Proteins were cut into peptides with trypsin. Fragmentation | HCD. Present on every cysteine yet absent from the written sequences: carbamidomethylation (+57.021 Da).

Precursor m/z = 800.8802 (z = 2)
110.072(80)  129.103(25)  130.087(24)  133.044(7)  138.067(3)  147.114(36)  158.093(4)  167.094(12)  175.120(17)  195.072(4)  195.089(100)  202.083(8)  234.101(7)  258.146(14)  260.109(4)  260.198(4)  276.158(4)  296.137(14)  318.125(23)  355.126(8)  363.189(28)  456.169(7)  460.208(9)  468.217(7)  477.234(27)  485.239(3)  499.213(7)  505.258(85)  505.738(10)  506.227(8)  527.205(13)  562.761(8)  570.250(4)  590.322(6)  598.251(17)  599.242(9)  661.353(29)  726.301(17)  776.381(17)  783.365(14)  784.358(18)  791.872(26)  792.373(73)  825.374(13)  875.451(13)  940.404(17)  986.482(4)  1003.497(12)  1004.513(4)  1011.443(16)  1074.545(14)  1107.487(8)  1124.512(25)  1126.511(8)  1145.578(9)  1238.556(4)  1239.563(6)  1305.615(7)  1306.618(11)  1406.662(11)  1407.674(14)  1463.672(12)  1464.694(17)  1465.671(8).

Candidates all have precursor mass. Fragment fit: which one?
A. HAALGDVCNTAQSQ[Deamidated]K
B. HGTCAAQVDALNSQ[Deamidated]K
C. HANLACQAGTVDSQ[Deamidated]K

Selected: B, HGTCAAQVDALNSQ[Deamidated]K. The b and y ion matches total 5 for A, 27 for B and 5 for C.

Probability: 99%
Peak identities: [(147.114, "y1"), (276.158, "y2"), (363.189, "y3"), (477.234, "y4"), (590.322, "y5"), (661.353, "y6"), (776.381, "y7"), (875.451, "y8"), (1003.497, "y9"), (1074.545, "y10"), (1145.578, "y11"), (1305.615, "y12"), (1406.662, "y13"), (1463.672, "y14"), (195.089, "b2"), (296.137, "b3"), (456.169, "b4"), (527.205, "b5"), (598.251, "b6"), (726.301, "b7"), (825.374, "b8"), (940.404, "b9"), (1011.443, "b10"), (506.227, "b10^2"), (1124.512, "b11"), (562.761, "b11^2"), (1238.556, "b12"), (129.103, "y1-H2O"), (130.087, "y1-NH3"), (258.146, "y2-H2O"), (460.208, "y4-NH3"), (986.482, "y9-NH3"), (1107.487, "b11-NH3"), (167.094, "a2"), (499.213, "a5"), (570.250, "a6"), (791.872, "precursor-H2O^2"), (792.373, "precursor-NH3^2"), (202.083, "int. NS"), (110.072, "H immonium"), (133.044, "C(cam) immonium"), (1407.674, "y13 iso1")]